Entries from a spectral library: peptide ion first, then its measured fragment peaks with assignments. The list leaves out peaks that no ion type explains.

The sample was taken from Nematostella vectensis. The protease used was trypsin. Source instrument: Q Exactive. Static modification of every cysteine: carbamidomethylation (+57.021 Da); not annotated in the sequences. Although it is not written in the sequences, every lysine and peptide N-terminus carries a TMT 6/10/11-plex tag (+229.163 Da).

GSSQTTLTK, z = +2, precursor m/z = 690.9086
mz:230.169 int:999 = tag ion
mz:259.196 int:50 = a1
mz:287.191 int:160 = b1
mz:346.227 int:90 = y4++
mz:374.223 int:150 = b2
mz:376.275 int:408 = y1
mz:433.258 int:54 = a3
mz:461.255 int:138 = b3
mz:477.322 int:339 = y2
mz:561.318 int:89 = a4
mz:571.300 int:28 = b4-H2O
mz:589.312 int:234 = b4
mz:590.405 int:188 = y3
mz:672.348 int:34 = b5-H2O
mz:763.412 int:75 = a6
mz:773.397 int:91 = b6-H2O
mz:791.406 int:313 = b6
mz:792.499 int:209 = y5
mz:876.494 int:59 = a7
mz:886.479 int:74 = b7-H2O
mz:903.534 int:37 = y6-NH3
mz:904.490 int:264 = b7
mz:920.558 int:63 = y6
mz:977.537 int:30 = a8
mz:987.526 int:27 = b8-H2O
mz:1005.539 int:163 = b8
mz:1007.592 int:98 = y7
mz:1094.622 int:82 = y8
Confidence: near certain

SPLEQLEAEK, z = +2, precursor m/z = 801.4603
mz:102.055 int:40 = imm E
mz:183.148 int:104 = int. PL-CO
mz:211.143 int:70 = int. PL
mz:230.169 int:999 = tag ion
mz:289.206 int:200 = a1
mz:317.201 int:576 = b1
mz:340.185 int:65 = int. PLE
mz:376.274 int:367 = y1
mz:468.244 int:90 = int. PLEQ
mz:499.342 int:66 = a3
mz:505.317 int:127 = y2
mz:527.336 int:101 = b3
mz:576.352 int:325 = y3
mz:628.384 int:56 = a4
mz:643.362 int:50 = y9++
mz:656.379 int:205 = b4
mz:705.395 int:221 = y4
mz:756.443 int:49 = a5
mz:784.436 int:173 = b5
mz:818.477 int:197 = y5
mz:897.522 int:105 = b6
mz:928.531 int:36 = y6-H2O
mz:929.509 int:47 = y6-NH3
mz:946.536 int:176 = y6
mz:1026.563 int:193 = b7
mz:1075.579 int:112 = y7
mz:1097.601 int:84 = b8
mz:1188.663 int:41 = y8
mz:1226.641 int:110 = b9
mz:1285.715 int:387 = y9
Confidence: near certain

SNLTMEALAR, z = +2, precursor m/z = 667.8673
mz:102.055 int:159 = imm E
mz:104.053 int:148 = imm M
mz:112.087 int:112 = imm R-NH3
mz:158.092 int:146 = y1-NH3
mz:175.118 int:912 = y1
mz:229.129 int:121 = y2-NH3
mz:230.169 int:999 = tag ion
mz:289.206 int:68 = a1
mz:317.202 int:140 = b1
mz:332.126 int:49 = int. MEA
mz:342.213 int:58 = y3-NH3
mz:403.249 int:42 = a2
mz:430.276 int:263 = y4
mz:431.244 int:115 = b2
mz:516.335 int:41 = a3
mz:544.328 int:135 = b3
mz:627.361 int:64 = b4-H2O
mz:645.372 int:148 = b4
mz:758.405 int:48 = b5-H2O
mz:776.412 int:76 = b5
mz:904.490 int:42 = y8
mz:905.452 int:150 = b6
mz:976.494 int:165 = b7
Confidence: near certain